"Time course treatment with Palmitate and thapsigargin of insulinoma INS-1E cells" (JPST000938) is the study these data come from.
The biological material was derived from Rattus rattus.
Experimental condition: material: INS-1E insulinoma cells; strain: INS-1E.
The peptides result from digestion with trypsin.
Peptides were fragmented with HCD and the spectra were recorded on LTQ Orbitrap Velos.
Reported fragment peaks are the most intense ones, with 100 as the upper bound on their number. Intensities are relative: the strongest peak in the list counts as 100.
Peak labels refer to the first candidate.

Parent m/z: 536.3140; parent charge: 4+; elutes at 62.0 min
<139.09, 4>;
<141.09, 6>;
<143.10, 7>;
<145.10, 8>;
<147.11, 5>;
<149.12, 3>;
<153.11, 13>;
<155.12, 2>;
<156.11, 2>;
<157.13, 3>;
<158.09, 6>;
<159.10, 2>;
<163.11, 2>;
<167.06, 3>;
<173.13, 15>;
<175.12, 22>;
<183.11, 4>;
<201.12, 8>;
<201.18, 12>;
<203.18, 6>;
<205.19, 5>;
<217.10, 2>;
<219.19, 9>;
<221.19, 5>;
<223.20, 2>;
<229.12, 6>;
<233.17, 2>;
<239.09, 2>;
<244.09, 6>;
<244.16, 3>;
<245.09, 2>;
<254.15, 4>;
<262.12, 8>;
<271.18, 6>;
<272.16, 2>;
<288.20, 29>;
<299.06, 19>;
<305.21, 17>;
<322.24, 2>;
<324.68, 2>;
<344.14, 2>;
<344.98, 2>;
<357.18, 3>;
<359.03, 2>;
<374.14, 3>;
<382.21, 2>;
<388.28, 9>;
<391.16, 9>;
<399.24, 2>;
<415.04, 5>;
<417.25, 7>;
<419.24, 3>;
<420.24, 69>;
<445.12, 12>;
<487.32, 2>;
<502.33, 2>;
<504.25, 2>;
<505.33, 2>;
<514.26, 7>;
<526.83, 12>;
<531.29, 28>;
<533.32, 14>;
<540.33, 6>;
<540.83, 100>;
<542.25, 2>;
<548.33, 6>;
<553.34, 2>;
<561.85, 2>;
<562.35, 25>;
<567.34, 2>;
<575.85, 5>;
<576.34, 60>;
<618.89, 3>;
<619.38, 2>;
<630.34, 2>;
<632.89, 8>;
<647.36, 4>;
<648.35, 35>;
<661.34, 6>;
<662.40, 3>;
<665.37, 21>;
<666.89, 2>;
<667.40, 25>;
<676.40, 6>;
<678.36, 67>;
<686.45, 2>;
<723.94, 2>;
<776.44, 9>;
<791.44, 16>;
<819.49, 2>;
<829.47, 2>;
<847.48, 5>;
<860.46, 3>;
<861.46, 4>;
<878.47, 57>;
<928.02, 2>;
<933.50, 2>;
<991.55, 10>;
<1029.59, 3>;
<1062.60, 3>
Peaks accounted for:
* 158.09 = y1-NH3
* 173.13 = int LS-CO
* 175.12 = y1
* 183.11 = int LS-H2O
* 201.12 = int LS
* 229.12 = int ID
* 244.09 = int NE
* 254.15 = int ALS-H2O
* 262.12 = int FN
* 271.18 = y2-NH3
* 272.16 = int ALS
* 288.20 = y2
* 305.21 = cleaved tag
* 357.18 = int NEL
* 391.16 = int FNE
* 399.24 = y3-H2O
* 417.25 = y3
* 420.24 = b1
* 504.25 = int IFNE
* 505.33 = a2
* 514.26 = y4-NH3
* 531.29 = y4
* 533.32 = b2
* 540.83 = b4++
* 548.33 = int DK[+304.2054]
* 567.34 = b5-H2O++
* 576.34 = b5++
* 630.34 = b3-H2O
* 632.89 = b6++
* 648.35 = b3
* 661.34 = y5-NH3
* 667.40 = b7-H2O++
* 676.40 = b7++
* 678.36 = y5
* 723.94 = b8-H2O++
* 791.44 = y6
* 860.46 = y7-H2O
* 861.46 = y7-NH3
* 878.47 = y7
* 928.02 = b11++
* 991.55 = y8
* 1062.60 = y9
Possible peptides: {"[+304.2054]-DIDK[+304.2054]ALSIFNELR": "99%"}
Modifications: an iTRAQ 8-plex tag on the N-terminus and an iTRAQ 8-plex tag on K4
Intensity explained: 71%
Backbone bonds with an ion: 12 of 12
From protein: Cell division cycle 23 (Cdc23, A0A8I6AB31)
Observed mass: 2141.227 Da